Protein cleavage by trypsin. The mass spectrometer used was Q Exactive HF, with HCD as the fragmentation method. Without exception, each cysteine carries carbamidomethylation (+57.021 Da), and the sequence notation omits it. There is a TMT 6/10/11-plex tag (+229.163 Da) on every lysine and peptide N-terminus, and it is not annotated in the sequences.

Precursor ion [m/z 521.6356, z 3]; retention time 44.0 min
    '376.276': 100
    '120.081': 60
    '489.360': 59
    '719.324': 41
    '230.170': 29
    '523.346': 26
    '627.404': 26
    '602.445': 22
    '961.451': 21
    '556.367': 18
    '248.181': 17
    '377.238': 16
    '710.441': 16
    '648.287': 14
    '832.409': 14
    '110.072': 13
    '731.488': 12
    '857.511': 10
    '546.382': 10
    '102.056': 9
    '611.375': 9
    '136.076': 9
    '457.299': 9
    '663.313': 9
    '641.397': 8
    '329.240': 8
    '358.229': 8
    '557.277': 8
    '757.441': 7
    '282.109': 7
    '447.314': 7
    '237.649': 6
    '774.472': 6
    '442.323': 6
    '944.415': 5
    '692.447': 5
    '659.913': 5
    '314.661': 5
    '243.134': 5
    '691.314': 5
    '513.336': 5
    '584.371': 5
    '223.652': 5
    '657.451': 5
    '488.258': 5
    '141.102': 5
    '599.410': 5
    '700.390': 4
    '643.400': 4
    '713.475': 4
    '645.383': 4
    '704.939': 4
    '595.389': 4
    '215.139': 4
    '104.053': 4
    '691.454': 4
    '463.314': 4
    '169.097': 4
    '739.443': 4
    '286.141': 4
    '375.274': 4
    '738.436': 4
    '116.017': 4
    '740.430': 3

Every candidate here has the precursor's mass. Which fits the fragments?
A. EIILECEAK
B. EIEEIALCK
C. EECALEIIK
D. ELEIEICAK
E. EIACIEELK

Option C: EECALEIIK. b and y ions matched: 2 for A, 1 for B, 9 for C, 2 for D and 2 for E.

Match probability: 0.99
Fragment matches:
ion	m/z
imm E	102.056
cleaved tag	230.170
y1	376.276
b2	488.258
y2	489.360
y3	602.445
b3	648.287
y4-H2O	713.475
b4	719.324
y4	731.488
b5	832.409
b6	961.451